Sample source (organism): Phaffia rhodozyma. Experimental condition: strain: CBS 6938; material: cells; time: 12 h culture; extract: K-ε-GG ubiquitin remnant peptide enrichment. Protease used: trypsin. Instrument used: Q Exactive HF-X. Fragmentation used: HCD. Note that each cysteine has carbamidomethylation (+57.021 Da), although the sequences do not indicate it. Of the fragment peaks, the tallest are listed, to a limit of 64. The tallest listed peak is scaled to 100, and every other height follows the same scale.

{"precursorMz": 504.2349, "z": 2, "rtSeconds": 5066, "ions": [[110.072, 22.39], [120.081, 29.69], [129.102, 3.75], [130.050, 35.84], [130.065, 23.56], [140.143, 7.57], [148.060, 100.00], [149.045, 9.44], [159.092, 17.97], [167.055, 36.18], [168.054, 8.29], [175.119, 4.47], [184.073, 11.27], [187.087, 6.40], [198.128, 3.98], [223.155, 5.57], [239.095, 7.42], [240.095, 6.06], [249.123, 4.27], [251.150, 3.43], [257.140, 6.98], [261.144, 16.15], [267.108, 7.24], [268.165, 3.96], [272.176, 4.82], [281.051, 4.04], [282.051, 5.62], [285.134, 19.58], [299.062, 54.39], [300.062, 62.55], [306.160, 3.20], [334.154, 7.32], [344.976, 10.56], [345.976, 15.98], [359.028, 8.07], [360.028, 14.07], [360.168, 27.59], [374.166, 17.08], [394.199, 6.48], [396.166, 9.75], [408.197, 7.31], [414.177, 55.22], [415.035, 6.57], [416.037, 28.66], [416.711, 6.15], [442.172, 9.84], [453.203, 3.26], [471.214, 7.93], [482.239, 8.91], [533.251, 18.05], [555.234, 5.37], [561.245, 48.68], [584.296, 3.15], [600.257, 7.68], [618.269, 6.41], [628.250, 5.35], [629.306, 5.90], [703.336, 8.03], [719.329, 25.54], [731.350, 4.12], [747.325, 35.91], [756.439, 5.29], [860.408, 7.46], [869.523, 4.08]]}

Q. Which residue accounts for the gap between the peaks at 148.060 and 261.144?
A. The match is leucine or isoleucine (L/I): gap 113.084, residue mass 113.084.

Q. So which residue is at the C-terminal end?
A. That is glutamate (E).

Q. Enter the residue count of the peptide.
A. It has 7 residues.

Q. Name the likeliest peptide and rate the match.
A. FEHFWIE (confidence 98%)

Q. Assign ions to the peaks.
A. 148.06 [y1], 261.14 [y2], 731.35 [y5], 414.18 [b3], 561.25 [b4], 747.33 [b5], 374.17 [b5++], 860.41 [b6], 130.05 [y1-H2O], 396.17 [b3-H2O], 249.12 [a2], 533.25 [a4], 719.33 [a5], 257.14 [int. HF-CO], 267.11 [int. EH], 285.13 [int. HF], 306.16 [int. FW-CO], 334.15 [int. FW], 471.21 [int. HFW], 584.30 [int. HFWI], 600.26 [int. EHFW], 110.07 [imm(H)], 120.08 [imm(F)], 159.09 [imm(W)]

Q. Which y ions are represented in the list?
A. y1, y2 and y5.

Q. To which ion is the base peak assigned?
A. You are looking at y1 at m/z 148.060, which corresponds to the last residue (E), charge 1+.

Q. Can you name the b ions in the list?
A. b3, b4, b5 and b6.

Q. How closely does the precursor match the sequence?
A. The calculated m/z is 504.2347, so the error is +0.4 ppm.